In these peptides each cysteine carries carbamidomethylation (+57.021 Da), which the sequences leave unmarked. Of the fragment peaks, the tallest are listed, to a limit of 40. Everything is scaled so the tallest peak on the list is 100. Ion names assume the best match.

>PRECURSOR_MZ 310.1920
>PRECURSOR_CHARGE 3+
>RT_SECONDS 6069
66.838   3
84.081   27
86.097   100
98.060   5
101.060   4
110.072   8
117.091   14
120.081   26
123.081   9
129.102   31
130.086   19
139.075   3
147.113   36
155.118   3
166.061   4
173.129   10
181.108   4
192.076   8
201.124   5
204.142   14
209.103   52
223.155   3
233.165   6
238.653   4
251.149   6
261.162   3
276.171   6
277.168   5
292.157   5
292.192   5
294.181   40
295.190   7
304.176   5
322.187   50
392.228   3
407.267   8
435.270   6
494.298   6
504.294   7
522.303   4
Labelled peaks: 84.08 (imm K-NH3); 86.10 (imm L/I); 110.07 (imm H); 120.08 (imm F); 129.10 (y1-H2O); 130.09 (y1-NH3); 147.11 (y1); 173.13 (internal LS-CO); 181.11 (a2); 201.12 (internal LS); 209.10 (b2); 223.16 (internal HL-CO); 233.17 (internal LF-CO); 251.15 (internal HL); 261.16 (internal LF); 276.17 (y2-H2O); 294.18 (y2); 295.19 (y5-H2O^2); 304.18 (b3-H2O); 322.19 (b3); 407.27 (y3); 435.27 (b4); 494.30 (y4); 504.29 (b5-H2O); 522.30 (b5)
Likeliest peptide: AHLLSLFK 0.99
Modifications: none
Share of listed intensity explained: 84%
Cleavages seen: 6 of 7
Protein: Scinderin (Scin, Q60604)
Neutral mass: 927.554 Da
Termini: one end was not made by the enzyme

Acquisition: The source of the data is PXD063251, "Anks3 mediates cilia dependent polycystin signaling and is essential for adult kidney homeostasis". This one is from Mus musculus. Experimental condition: strain: Pkd1 flox/flox; Pax8rtTA; TetOCre; material: primary kidney cell culture; extract: anti-Anks3 immunoprecipitate, 75 kDa gel band. Digest: trypsin. MS used: Q Exactive Plus.